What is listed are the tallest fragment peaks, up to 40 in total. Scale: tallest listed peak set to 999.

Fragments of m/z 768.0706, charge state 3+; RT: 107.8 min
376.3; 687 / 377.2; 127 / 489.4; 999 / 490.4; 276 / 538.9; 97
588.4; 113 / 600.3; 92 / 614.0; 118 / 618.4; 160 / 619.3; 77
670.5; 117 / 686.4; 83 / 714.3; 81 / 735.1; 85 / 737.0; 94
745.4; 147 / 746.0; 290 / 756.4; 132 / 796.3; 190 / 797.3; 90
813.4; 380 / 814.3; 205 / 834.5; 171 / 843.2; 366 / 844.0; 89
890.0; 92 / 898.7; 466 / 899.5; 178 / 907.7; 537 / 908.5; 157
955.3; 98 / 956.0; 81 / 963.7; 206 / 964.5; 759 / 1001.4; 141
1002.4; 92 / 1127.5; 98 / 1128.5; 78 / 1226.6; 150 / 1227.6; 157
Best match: VENQENVSNLVIEDTELK(tmt)
Match probability: 99%
Alternative assignments: none in contention
Mods: a TMT 6/10/11-plex tag on K18 | Share of listed intensity explained: 69% | Backbone bonds with an ion: 10 of 17 | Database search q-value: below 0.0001 | From protein: Adenylyl cyclase-associated protein 1 (CAP1, Q01518) | Position in protein: 331-348 | Taxon: Homo sapiens | Observed mass: 2301.190 Da
Interpreted peaks: y1+ 376.3, y2+ 489.4, y3+ 618.4, y5+ 834.5, y7++ 538.9, y8++ 588.4, y11++ 745.4, b5+ 600.3, b6+ 714.3, b7+ 813.4, b10+ 1127.5, b11+ 1226.6, b11++ 614.0, b12++ 670.5, b13++ 735.1, b15++ 843.2, b16++ 907.7, b7-NH3+ 796.3, b16-H2O++ 898.7, y1+ isotope 377.2, y2+ isotope 490.4, y3+ isotope 619.3, b7-NH3+ isotope 797.3, b7+ isotope 814.3, b10+ isotope 1128.5

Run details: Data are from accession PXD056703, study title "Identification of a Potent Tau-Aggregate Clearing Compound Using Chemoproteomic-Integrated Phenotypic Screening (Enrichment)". The biological source of the sample is Homo sapiens. The sample: strain: SH-SY5Y; material: cell lysate; extract: streptavidin enrichment of probe-labelled proteins. Digestion of the proteins employed trypsin. The fragmentation method was CID, and the measurements were made on Orbitrap Fusion Lumos. Expect fragment mass errors of up to 0.5 m/z.